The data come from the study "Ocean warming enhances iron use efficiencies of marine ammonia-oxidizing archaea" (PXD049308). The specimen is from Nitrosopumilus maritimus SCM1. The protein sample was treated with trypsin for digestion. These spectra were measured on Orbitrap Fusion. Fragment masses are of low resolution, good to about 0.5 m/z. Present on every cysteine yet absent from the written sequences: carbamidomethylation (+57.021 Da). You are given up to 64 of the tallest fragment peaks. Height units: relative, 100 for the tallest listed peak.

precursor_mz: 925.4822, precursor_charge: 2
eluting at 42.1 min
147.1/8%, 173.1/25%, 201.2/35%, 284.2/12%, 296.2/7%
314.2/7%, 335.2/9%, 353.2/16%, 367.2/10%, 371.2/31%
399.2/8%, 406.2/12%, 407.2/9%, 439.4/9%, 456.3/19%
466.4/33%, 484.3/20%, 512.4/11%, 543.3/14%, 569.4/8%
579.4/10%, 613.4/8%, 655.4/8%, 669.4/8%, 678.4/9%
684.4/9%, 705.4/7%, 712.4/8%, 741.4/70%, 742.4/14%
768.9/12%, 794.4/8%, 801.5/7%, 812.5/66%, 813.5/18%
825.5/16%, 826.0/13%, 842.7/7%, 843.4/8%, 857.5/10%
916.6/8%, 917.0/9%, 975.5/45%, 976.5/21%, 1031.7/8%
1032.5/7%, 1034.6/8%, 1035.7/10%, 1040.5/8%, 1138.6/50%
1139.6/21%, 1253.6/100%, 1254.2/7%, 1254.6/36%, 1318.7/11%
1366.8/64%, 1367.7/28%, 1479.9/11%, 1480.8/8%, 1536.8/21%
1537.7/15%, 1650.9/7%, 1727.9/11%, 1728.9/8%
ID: TVLGLLDYYAPTHAGMK 0.99
Formula: C85H132N20O24S; Calculated monoisotopic mass: 1848.9444 Da; Share of listed intensity explained: 76%; Backbone bonds with an ion: 13 of 16; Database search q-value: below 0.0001; Precursor neutral mass: 1848.950 Da
Ions assigned:
147.1	y1 +K
335.2	y3 +GM
406.2	y4 +A
543.3	y5 +H
741.4	y7 +PT
812.5	y8 +A
975.5	y9 +Y
1138.6	y10 +Y
1253.6	y11 +D
1366.8	y12 +L
1479.9	y13 +L
1536.8	y14 +G
768.9	y14^2+
825.5	y15^2+ +L
201.2	b2 +TV
314.2	b3 +L
371.2	b4 +G
484.3	b5 +L
712.4	b7 +LD
794.4	y8-18
296.2	b3-18
353.2	b4-18
466.4	b5-18
579.4	b6-18
857.5	b8-18
173.1	a2
456.3	a5
569.4	a6
916.6	precursor-18^2+
742.4	y7 isotope
813.5	y8 isotope
976.5	y9 isotope
1139.6	y10 isotope
1367.7	y12 isotope
1480.8	y13 isotope
1537.7	y14 isotope